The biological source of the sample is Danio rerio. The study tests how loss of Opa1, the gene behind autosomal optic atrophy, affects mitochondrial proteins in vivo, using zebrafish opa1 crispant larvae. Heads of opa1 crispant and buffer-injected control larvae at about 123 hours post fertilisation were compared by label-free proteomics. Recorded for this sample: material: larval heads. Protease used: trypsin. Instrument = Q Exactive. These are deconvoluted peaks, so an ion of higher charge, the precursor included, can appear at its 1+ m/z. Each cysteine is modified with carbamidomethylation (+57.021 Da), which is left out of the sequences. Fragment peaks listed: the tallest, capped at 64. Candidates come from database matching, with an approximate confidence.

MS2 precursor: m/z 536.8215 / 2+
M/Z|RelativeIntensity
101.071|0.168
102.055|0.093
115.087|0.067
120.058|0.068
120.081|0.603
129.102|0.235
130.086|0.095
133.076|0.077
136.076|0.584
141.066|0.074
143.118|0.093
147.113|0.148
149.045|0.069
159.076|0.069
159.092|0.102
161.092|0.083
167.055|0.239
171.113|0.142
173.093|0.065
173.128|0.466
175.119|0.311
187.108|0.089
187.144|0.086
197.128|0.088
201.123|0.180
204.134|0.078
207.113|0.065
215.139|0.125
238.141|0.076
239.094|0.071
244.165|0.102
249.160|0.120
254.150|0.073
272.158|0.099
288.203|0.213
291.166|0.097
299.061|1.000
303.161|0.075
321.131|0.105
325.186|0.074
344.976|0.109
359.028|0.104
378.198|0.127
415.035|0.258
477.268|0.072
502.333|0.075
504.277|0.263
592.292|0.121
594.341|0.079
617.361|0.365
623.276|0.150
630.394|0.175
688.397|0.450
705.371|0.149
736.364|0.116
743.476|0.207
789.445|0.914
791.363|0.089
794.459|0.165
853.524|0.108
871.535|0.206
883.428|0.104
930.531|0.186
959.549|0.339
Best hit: LGITALSELR [near certain]
PTMs: none
Chemical formula: C47H85N13O15
Monoisotopic mass: 1071.6288 Da
Cleavages seen: 8 of 9
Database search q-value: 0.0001
From protein: Tumor protein D53 isoform X1 (tpd52l1, A0A8M2B812)
Location: 93-102
Protein's organism: Danio rerio
Residues the ladder does not order: S7-E8
Ion assignments: 175.119 y(1); 288.203 y(2); 504.277 y(4); 617.361 y(5); 688.397 y(6); 789.445 y(7); 959.549 y(9); 171.113 b(2); 143.118 a(2); 254.150 internal-GIT-H2O; 272.158 internal-GIT; 102.055 immonium E